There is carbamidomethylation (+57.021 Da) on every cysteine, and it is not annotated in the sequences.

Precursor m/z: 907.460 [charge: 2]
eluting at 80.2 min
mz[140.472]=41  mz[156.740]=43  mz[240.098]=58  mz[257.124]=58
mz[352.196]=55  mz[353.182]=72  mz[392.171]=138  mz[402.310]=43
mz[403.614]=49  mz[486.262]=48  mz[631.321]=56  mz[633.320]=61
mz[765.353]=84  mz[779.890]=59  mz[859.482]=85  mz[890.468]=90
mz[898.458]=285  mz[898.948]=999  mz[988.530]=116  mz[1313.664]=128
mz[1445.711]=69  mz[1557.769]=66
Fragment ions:
- b2-NH3, 240.098
- b2, 257.124
- b3-H2O, 352.196
- b3-NH3, 353.182
- y3, 392.171
- y7, 859.482
- prec-H2O++, 898.458
- prec-NH3++, 898.948
- y8, 988.530
- y11, 1313.664
- y13, 1557.769
Peptide call: QQLMSTHEQILICGR
Estimated probability: 90%
Formula: C75H128N24O24S2
Monoisotopic mass: 1812.8975 Da
Share of listed intensity explained: 76%
Bonds covered: 5 of 14
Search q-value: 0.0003
Protein's organism: Saccharomyces cerevisiae
Precursor neutral mass: 1812.905 Da
Order taken from the database: L3-M4, S5-H7, Q9-I12, C13-R15

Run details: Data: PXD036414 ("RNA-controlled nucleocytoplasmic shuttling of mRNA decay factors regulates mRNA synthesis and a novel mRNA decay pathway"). Biological source: Saccharomyces cerevisiae. Recorded for this sample: treatment: anti-FLAG pull-down (bait Xrn1-FLAG); extract: SDS-PAGE in-gel tryptic digest. The digesting enzyme was trypsin. Peptides were fragmented with HCD and the spectra were recorded on Q Exactive.